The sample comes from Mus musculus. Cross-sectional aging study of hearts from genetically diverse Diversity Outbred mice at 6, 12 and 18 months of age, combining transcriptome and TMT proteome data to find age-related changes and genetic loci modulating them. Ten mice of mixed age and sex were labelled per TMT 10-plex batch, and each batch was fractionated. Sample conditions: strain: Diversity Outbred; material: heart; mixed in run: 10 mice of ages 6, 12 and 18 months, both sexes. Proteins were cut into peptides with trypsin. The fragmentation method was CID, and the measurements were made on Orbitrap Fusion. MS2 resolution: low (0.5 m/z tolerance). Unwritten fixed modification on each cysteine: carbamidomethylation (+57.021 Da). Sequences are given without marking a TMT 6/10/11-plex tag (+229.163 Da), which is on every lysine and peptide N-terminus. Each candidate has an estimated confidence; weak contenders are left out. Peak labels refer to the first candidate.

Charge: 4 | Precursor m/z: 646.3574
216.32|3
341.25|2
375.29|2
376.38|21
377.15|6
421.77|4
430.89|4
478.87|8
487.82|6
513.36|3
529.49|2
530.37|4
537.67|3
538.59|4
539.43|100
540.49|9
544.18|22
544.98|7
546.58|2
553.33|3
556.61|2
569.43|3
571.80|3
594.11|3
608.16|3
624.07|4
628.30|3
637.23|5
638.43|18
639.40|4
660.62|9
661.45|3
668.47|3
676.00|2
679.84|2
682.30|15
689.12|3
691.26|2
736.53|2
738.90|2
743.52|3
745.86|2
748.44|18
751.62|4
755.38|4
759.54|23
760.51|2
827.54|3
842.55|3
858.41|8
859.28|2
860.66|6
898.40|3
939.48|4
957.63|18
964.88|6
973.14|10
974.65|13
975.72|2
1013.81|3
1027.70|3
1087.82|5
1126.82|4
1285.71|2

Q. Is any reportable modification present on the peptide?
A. No modification to report.

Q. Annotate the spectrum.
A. 376.38 is y1 +K | 539.43 is y2 +Y | 638.43 is y3 +V | 751.62 is y4 +L | 748.44 is y11 2+ | 513.36 is b3 +GLL | 660.62 is b4 +F | 759.54 is b5 +V | 860.66 is b6 +T | 974.65 is b7 +N | 1087.82 is b8 +I | 689.12 is b11 2+ +DSS | 973.14 is b16 2+ | 957.63 is b7-NH3 | 540.49 is y2 13C | 639.40 is y3 13C | 661.45 is b4 13C | 760.51 is b5 13C | 975.72 is b7 13C

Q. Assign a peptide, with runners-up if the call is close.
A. GLLFVTNIDSSDPDQLVYK - 99%

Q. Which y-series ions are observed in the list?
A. y1, y2, y3, y4 and y11.

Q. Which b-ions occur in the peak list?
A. b3, b4, b5, b6, b7, b8, b11 and b16.

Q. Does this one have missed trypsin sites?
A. Count: 0.

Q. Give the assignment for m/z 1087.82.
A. The identity of the m/z 1087.82 peak is b8: the first 8 residues (GLLFVTNI), charge 1+.